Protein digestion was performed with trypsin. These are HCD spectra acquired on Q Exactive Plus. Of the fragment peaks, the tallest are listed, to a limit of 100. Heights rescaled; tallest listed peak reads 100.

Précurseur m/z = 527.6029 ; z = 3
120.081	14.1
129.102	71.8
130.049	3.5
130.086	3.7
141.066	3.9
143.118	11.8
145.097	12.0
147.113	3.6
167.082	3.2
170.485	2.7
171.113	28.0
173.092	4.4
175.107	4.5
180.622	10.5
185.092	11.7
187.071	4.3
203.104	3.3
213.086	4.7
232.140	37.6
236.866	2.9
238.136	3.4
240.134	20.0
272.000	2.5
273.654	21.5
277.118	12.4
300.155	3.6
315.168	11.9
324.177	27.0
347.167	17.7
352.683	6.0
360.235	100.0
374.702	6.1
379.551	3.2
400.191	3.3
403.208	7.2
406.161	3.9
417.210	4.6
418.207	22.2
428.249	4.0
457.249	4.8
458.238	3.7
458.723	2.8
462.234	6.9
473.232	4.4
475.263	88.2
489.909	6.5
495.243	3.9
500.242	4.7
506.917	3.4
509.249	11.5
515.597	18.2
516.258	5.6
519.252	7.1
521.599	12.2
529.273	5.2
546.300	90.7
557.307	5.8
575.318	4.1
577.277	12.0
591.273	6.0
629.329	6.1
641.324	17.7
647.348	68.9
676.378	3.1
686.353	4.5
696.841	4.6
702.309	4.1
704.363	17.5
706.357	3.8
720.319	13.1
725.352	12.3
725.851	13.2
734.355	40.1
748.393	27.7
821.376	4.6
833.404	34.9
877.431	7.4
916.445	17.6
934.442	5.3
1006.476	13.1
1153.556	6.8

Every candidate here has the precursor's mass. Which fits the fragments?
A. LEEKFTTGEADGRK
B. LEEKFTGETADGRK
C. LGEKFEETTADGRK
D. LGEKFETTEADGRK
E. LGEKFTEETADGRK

Option C, LGEKFEETTADGRK. Matched b and y ions per candidate: 15 for A, 16 for B, 26 for C, 20 for D and 21 for E.

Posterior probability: 99%
Peak identities: 360.235 = y3 | 546.300 = y5 | 475.263 = y4 | 129.102 = y1-H2O | 647.348 = y6 | 734.355 = y13++ | 833.404 = b7 | 171.113 = b2 | 748.393 = y7 | 324.177 = y6++ | 273.654 = y5++ | 641.324 = y11++ | 916.445 = b8-H2O | 704.363 = b6 | 120.081 = immonium F | 725.851 = y13-NH3++ | 1006.476 = y9 | 277.118 = internal FE | 725.352 = y13-H2O++ | 521.599 = precursor-H2O+++ | 145.097 = internal TA-CO | 577.277 = y10++ | 315.168 = y6-H2O++ | 143.118 = a2 | 185.092 = internal TT-H2O | 509.249 = b9-H2O++ | 180.622 = y3++ | 877.431 = y8 | 462.234 = internal GEKF | 1153.556 = y10 | 489.909 = y13+++ | 629.329 = y6-H2O | 374.702 = y7++ | 352.683 = b6++ | 557.307 = b5-H2O | 934.442 = b8 | 529.273 = y5-NH3 | 457.249 = y4-H2O | 696.841 = y12-H2O++ | 417.210 = b7++ | 175.107 = internal TT-CO | 686.353 = b6-H2O | 173.092 = internal TA | 187.071 = internal GE | 575.318 = b5 | 428.249 = b4 | 406.161 = internal FEE | 130.086 = y1-NH3 | 458.238 = y4-NH3 | 300.155 = b3 | 147.113 = y1 | 238.136 = y4++ | 203.104 = internal TT | 400.191 = internal ADGR | 458.723 = b8-H2O++